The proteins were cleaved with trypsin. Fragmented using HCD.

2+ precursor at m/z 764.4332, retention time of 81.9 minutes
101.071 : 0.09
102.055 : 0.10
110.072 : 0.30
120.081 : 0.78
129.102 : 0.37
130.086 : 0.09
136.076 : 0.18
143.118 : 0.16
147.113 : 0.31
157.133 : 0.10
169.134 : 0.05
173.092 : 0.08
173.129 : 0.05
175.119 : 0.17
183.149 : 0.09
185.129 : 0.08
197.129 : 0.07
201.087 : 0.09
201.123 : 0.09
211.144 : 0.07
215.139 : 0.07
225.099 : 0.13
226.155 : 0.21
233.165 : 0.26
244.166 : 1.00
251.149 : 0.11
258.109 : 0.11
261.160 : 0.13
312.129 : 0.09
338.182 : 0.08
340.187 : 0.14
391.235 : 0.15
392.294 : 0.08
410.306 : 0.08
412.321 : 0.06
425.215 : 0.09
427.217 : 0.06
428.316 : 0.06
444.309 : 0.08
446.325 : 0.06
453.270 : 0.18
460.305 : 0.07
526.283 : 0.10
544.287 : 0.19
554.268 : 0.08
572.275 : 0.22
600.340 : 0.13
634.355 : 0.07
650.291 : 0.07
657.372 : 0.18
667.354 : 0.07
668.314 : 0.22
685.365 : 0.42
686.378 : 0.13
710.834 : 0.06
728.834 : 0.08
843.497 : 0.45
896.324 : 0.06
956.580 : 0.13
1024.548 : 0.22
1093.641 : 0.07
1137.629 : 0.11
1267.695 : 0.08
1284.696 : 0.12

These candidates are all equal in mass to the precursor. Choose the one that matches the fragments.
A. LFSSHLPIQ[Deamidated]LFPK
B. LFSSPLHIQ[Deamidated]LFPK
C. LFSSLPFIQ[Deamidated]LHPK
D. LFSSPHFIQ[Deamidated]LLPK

Option A, LFSSHLPIQ[Deamidated]LFPK. A count of matched b and y ions gives 13 for A, 10 for B, 7 for C and 7 for D.

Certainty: near certain
Annotation: 244.166 = y2, 120.081 = imm(F), 843.497 = y7, 685.365 = b6, 129.102 = y1-H2O, 147.113 = y1, 110.072 = imm(H), 233.165 = a2, 1024.548 = b9, 226.155 = y2-H2O, 657.372 = a6, 453.270 = int(LPIQ[Deamidated]), 391.235 = y3, 340.187 = int(PIQ[Deamidated]), 261.160 = b2, 956.580 = y8, 600.340 = int(PIQ[Deamidated]LF), 225.099 = int(SH), 1284.696 = b11, 1137.629 = b10, 251.149 = int(HL), 312.129 = int(SSH), 425.215 = int(SSHL), 130.086 = y1-NH3, 183.149 = int(LP-CO), 554.268 = b5-H2O, 338.182 = int(SHL), 1267.695 = y11, 667.354 = b6-H2O, 1093.641 = y9, 634.355 = y11 2+, 211.144 = int(LP)